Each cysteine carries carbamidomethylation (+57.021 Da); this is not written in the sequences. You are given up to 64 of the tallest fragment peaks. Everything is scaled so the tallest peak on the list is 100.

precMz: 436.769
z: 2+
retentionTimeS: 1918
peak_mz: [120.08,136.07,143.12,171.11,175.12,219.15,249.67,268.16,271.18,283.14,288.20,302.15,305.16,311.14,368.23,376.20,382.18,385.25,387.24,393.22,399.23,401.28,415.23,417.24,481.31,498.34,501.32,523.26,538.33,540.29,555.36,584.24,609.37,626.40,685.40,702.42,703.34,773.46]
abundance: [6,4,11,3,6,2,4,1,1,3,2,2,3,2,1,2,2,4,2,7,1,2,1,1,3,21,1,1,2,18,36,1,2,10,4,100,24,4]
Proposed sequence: AVFGPLIR (confidence 0.98)
Modifications: none
Calculated monoisotopic mass: 871.5280 Da
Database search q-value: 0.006
Protein: Peptidase M16C associated domain-containing protein (PPAR00522_LOCUS9096, A0A7S0UVG3)
Residues the ladder does not order: A1-V2
Fragment matches: imm. F at 120.08; a2 at 143.12; b2 at 171.11; y1 at 175.12; y4^2 at 249.67; GPL internal at 268.16; y2-NH3 at 271.18; y2 at 288.20; FGP internal at 302.15; y3 at 401.28; FGPL internal at 415.23; y4-NH3 at 481.31; y4 at 498.34; y5-NH3 at 538.33; y5 at 555.36; y6-NH3 at 685.40; y6 at 702.42

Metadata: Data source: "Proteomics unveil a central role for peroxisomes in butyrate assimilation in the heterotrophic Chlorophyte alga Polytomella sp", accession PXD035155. Derived from Polytomella sp. SAG 198.80. Recorded for this sample: strain: SAG 198.80; material: cells; medium: HAP medium with acetate (1 gC/L); time: exponential growth phase. Digestion enzyme: trypsin. The measurements were made on Q Exactive HF.